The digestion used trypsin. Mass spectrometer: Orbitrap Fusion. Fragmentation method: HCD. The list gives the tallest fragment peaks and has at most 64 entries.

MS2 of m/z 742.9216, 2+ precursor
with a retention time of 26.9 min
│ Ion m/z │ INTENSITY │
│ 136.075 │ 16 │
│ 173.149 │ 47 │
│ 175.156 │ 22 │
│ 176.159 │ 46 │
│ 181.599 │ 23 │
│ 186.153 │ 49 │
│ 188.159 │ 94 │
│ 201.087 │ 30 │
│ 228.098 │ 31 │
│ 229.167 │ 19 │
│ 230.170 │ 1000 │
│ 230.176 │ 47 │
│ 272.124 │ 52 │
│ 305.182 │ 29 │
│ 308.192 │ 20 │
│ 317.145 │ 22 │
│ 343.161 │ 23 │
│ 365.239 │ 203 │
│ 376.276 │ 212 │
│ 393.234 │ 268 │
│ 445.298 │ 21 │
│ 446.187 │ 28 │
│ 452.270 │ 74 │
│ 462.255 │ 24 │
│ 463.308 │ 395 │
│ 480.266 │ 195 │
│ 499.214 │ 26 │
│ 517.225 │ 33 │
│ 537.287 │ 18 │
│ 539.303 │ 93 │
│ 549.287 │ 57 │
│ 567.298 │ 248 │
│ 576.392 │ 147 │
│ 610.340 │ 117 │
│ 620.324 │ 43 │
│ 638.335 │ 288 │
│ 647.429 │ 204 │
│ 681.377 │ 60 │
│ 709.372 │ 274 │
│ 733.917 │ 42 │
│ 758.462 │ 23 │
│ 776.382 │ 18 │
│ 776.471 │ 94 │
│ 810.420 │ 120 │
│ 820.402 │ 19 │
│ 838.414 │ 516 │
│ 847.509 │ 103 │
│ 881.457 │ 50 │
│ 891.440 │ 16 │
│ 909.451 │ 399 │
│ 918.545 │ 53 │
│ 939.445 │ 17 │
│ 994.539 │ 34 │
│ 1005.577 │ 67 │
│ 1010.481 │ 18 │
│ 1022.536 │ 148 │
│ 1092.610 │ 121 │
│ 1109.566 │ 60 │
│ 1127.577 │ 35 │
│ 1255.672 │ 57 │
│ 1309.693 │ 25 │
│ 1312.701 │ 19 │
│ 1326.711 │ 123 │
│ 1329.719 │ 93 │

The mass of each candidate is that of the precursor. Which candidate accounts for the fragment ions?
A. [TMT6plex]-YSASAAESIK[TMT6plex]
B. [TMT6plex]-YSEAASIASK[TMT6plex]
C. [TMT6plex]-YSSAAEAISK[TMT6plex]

Answer: C
In terms of matched b and y ions, the counts are 12 for A, 10 for B and 18 for C.

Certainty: 99%
Peak annotations:
imm. Y	136.075
internal AE	201.087
tag ion	230.170
internal AAE	272.124
internal SSAA	317.145
internal AAEA	343.161
a1	365.239
y1	376.276
b1	393.234
y2-18	445.298
a2	452.270
b2-18	462.255
y2	463.308
b2	480.266
a3	539.303
b3-18	549.287
b3	567.298
y3	576.392
a4	610.340
b4-18	620.324
b4	638.335
y4	647.429
a5	681.377
b5	709.372
precursor-18^2	733.917
y5-18	758.462
y5	776.471
a6	810.420
b6-18	820.402
b6	838.414
y6	847.509
a7	881.457
b7-18	891.440
b7	909.451
y7	918.545
a8	994.539
y8	1005.577
b8	1022.536
y9	1092.610
b9	1109.566